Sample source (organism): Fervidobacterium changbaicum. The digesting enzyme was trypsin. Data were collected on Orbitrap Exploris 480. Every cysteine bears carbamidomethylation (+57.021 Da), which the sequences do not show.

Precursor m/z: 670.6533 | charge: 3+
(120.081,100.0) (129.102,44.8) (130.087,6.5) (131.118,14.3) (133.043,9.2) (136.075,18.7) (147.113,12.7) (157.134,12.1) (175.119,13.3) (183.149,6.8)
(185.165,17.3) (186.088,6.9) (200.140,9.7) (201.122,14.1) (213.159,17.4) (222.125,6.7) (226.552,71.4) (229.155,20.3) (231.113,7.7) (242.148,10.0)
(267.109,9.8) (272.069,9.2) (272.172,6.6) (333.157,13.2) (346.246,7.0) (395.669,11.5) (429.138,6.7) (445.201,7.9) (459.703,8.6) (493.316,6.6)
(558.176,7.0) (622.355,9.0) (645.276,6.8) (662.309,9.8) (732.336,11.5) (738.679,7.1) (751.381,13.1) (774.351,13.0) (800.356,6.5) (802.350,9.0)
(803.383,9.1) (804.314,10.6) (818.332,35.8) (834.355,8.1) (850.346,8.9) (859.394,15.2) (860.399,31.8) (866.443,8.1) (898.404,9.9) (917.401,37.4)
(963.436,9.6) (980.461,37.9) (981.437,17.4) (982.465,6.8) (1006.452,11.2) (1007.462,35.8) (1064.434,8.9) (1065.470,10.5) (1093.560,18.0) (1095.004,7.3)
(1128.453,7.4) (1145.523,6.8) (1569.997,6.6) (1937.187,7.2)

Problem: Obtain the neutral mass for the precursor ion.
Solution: Computed: 2008.938 Da. Method: (m/z − 1.00728) × 3.

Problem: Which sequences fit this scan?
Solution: ICMHEFVIDNEEFAKK, probability 0.99

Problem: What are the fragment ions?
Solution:
120.081  imm F
129.102  y1-18
130.087  y1-17
133.043  imm C(cam)
147.113  y1
346.246  y3
429.138  internal CMH
493.316  y4
622.355  y5
818.332  b6
860.399  y14-17^2
917.401  b7
963.436  y8-17
980.461  y8
1093.560  y9
1145.523  b9

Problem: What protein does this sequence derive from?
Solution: Probable glycine dehydrogenase (decarboxylating) subunit 2 (gcvPB, A0ABX5QRC0), residues 369 to 384.

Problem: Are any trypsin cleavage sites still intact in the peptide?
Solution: Yes: after K15 (1 in all).